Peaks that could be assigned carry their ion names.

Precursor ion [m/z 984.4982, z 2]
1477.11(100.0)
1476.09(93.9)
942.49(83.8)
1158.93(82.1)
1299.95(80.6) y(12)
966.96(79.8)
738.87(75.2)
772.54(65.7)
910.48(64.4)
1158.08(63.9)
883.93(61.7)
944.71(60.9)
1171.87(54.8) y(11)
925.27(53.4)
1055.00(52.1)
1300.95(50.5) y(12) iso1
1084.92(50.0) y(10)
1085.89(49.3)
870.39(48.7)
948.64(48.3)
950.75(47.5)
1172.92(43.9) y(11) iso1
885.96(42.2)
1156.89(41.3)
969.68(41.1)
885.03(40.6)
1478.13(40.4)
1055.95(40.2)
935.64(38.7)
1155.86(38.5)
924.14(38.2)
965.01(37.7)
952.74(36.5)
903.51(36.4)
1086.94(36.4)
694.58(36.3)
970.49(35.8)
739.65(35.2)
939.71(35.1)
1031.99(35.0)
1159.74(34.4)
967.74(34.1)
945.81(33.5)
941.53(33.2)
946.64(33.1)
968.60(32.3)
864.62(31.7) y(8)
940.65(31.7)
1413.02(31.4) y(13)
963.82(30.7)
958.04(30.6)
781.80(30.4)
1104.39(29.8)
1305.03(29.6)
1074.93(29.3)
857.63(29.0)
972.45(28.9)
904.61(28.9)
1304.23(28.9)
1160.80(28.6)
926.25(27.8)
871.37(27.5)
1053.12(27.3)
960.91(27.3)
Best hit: ELGNAAIQSGYADLVAYGR
Certainty: fairly confident
Modified residues: none
Molecular formula: C86H134N24O29
Monoisotopic mass: 1966.9749 Da
Explained intensity: 12%
Bonds covered: 5 of 18
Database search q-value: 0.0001
Order not shown by the fragments: E1-A6, G10-Y11, A12-R19

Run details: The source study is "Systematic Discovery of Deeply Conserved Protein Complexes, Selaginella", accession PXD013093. The analysed material came from Selaginella moellendorffii. Experimental condition: run type: fraction series; material: green tissue; extract: native protein extract, size exclusion chromatography; fraction: SEC fraction 26. The protease used was trypsin. The experiment used Orbitrap Fusion Lumos as its mass spectrometer. Expect fragment mass errors of up to 0.5 m/z.